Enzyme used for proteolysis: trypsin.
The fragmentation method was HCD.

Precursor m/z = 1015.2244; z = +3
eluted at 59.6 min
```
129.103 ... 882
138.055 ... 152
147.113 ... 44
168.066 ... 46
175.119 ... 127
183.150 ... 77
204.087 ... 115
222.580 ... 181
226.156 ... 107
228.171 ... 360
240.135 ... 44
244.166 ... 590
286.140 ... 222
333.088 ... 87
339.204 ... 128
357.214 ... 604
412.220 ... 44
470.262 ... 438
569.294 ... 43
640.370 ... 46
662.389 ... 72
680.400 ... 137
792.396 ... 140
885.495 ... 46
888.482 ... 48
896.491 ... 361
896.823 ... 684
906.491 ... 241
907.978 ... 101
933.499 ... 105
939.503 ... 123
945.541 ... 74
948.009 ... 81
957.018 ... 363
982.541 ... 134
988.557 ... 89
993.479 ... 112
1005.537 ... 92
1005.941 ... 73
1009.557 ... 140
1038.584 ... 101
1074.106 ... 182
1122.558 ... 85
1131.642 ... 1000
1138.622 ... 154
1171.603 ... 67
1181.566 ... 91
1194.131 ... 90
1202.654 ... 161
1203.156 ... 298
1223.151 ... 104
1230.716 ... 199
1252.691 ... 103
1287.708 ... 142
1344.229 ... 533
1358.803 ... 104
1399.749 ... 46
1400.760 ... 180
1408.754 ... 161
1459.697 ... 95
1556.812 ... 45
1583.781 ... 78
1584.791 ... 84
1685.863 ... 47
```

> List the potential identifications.
VKEPSVQEATSTSDILKVPKPEPIPEPK
Chance of being right: 0.99
Competing matches: -

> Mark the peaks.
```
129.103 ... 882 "y1-H2O"
138.055 ... 152 "unknown"
147.113 ... 44 "y1"
168.066 ... 46 "unknown"
175.119 ... 127 "unknown"
183.150 ... 77 "unknown"
204.087 ... 115 "unknown"
222.580 ... 181 "unknown"
226.156 ... 107 "y2-H2O"
228.171 ... 360 "b2"
240.135 ... 44 "unknown"
244.166 ... 590 "y2"
286.140 ... 222 "unknown"
333.088 ... 87 "unknown"
339.204 ... 128 "b3-H2O"
357.214 ... 604 "b3"
412.220 ... 44 "internal PSVQ"
470.262 ... 438 "y4"
569.294 ... 43 "unknown"
640.370 ... 46 "b6"
662.389 ... 72 "y6-H2O"
680.400 ... 137 "y6"
792.396 ... 140 "unknown"
885.495 ... 46 "unknown"
888.482 ... 48 "y8-H2O"
896.491 ... 361 "y25+++"
896.823 ... 684 "y25+++ 13C"
906.491 ... 241 "y8"
907.978 ... 101 "unknown"
933.499 ... 105 "unknown"
939.503 ... 123 "y26+++"
945.541 ... 74 "unknown"
948.009 ... 81 "b18-H2O++"
957.018 ... 363 "b18++"
982.541 ... 134 "unknown"
988.557 ... 89 "unknown"
993.479 ... 112 "unknown"
1005.537 ... 92 "b19++"
1005.941 ... 73 "unknown"
1009.557 ... 140 "precursor-NH3+++"
1038.584 ... 101 "y19++"
1074.106 ... 182 "y20++"
1122.558 ... 85 "unknown"
1131.642 ... 1000 "y10"
1138.622 ... 154 "y21++"
1171.603 ... 67 "unknown"
1181.566 ... 91 "unknown"
1194.131 ... 90 "unknown"
1202.654 ... 161 "y22++"
1203.156 ... 298 "y22++ 13C"
1223.151 ... 104 "unknown"
1230.716 ... 199 "y11"
1252.691 ... 103 "unknown"
1287.708 ... 142 "b24++"
1344.229 ... 533 "y25++"
1358.803 ... 104 "y12"
1399.749 ... 46 "y26-H2O++"
1400.760 ... 180 "b26++"
1408.754 ... 161 "y26++"
1459.697 ... 95 "b14"
1556.812 ... 45 "unknown"
1583.781 ... 78 "unknown"
1584.791 ... 84 "unknown"
1685.863 ... 47 "b16"
```